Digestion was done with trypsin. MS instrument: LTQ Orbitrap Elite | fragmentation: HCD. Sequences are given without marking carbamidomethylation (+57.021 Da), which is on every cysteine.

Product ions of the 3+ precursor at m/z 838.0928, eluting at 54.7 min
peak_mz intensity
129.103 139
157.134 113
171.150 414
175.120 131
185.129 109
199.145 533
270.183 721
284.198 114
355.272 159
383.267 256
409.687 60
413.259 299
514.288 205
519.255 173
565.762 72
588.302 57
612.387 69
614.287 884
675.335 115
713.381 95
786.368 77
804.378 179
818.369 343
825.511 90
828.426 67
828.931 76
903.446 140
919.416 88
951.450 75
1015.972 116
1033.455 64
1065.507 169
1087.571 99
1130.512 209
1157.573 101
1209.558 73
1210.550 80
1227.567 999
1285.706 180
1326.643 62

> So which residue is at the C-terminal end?
Arginine, written R.

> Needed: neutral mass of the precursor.
It is 2511.257 Da, since (m/z − 1.00728) × 3 gives that value.

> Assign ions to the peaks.
AI-CO internal 157.134, a2 171.150, y1 175.120, AI internal 185.129, b2 199.145, b3 270.183, VAI internal 284.198, a4 355.272, b4 383.267, y7^2 409.687, y4 519.255, y10^2 565.762, y11^2 614.287, y7 818.369, y8 919.416, y18^2 951.450, y19^2 1015.972, y9 1033.455, y20^2 1065.507, y10 1130.512, y22^2 1157.573, y11-H2O 1209.558, y11-NH3 1210.550, y11 1227.567, b13 1285.706, y12 1326.643

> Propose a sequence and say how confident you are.
VVAIVESTSGDKVPPNTPSDEQSR
Assignment confidence: near certain, 99%
Runners-up: none

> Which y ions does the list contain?
y1, y4, y7, y8, y9, y10, y11, y12, y18, y19, y20 and y22.

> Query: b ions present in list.
b2, b3, b4 and b13.